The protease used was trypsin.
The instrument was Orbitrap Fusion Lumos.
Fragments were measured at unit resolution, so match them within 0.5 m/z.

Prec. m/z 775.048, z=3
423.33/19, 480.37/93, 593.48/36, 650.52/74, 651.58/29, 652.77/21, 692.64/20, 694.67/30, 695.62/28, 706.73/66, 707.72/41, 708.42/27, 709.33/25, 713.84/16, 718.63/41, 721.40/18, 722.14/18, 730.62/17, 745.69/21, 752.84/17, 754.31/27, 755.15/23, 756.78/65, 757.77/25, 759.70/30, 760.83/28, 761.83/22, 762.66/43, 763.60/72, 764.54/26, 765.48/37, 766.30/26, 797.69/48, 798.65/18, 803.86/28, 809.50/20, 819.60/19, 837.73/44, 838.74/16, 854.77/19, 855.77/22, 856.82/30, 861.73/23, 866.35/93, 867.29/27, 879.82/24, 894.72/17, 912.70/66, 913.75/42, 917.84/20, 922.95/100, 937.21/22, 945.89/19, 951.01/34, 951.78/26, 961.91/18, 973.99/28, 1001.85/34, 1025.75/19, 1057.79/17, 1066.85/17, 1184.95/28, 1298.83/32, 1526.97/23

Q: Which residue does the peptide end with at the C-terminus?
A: Residue: arginine (R).

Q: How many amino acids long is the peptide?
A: 21 amino acid residues.

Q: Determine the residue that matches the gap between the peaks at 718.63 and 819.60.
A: The match is threonine (T): gap 100.97, residue mass 101.05.

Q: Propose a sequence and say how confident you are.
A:
#1 YGLVDGLTDSYNLDFGLGTFR (99%)

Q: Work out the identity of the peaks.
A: y3 at 423.33; y4 at 480.37; y5 at 593.48; y6 at 650.52; y7 at 797.69; y8 at 912.70; y9 at 1025.75; y14^2+ at 803.86; b7 at 718.63; b8 at 819.60; b12 at 1298.83; b13^2+ at 706.73; b14 at 1526.97; b15^2+ at 837.73; b16^2+ at 866.35; b18^2+ at 951.01; b19^2+ at 1001.85; y8-H2O at 894.72; y16-H2O^2+ at 879.82; y17-H2O^2+ at 937.21; y6 M+1 at 651.58; y7 M+1 at 798.65; y8 M+1 at 913.75

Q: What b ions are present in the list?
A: b7, b8, b12, b13, b14, b15, b16, b18 and b19.

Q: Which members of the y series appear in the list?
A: y3, y4, y5, y6, y7, y8, y9 and y14.

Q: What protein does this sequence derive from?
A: NAD-dependent epimerase/dehydratase domain-containing protein (SELMODRAFT_110839, D8S7Z7), residues 315 to 335 (other genes whose proteins hold it: 1).

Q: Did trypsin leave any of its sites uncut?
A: No site was missed.